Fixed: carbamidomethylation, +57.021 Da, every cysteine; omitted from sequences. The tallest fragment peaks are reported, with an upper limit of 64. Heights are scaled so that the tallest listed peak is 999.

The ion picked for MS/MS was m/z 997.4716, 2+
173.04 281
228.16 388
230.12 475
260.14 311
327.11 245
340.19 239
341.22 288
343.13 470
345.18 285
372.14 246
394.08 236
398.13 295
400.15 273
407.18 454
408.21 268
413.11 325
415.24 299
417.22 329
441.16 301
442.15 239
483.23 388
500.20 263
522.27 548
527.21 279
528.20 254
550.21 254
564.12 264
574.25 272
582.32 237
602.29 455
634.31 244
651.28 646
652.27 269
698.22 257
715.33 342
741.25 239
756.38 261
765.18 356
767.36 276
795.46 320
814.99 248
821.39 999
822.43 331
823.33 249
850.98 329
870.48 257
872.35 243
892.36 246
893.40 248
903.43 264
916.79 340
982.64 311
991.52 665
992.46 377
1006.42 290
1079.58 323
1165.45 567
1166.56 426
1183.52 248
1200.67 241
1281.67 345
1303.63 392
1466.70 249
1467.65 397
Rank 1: GGIDGQGEDSSGLGIEDFLK - 0.99
Modified residues: none
Elemental formula: C84H132N22O34
Share of listed intensity explained: 39%
Bonds covered: 11 of 19
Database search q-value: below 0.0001
Protein: Heat shock protein DnaJ-like (Tery_5067, Q10UV3)
Species: Trichodesmium erythraeum
Precursor neutral mass: 1992.929 Da
What each peak is: y2 (260.14) | y3 (407.18) | y4 (522.27) | y5 (651.28) | y7 (821.39) | y9 (991.52) | y11 (1165.45) | y14 (1466.70) | b3 (228.16) | b4 (343.13) | b5 (400.15) | b6 (528.20) | y5-NH3 (634.31) | y11-H2O(2+) (574.25) | a5 (372.14) | a6 (500.20) | y5 isotope (652.27) | y7 isotope (822.43) | y9 isotope (992.46) | y11 isotope (1166.56)

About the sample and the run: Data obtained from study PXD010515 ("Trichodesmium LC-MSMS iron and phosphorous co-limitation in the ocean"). Origin (species): Trichodesmium erythraeum IMS101. Proteins extracted, embedded in polyacrylamide tube gel, reduced, alkylated, trypsin digested, peptides extracted; label-free LC-MS/MS on Orbitrap Fusion. Sample details: strain: IMS101. Digestion protease: trypsin. Data were collected on Orbitrap Fusion. Low-resolution MS/MS; allow 0.5 m/z on fragment masses.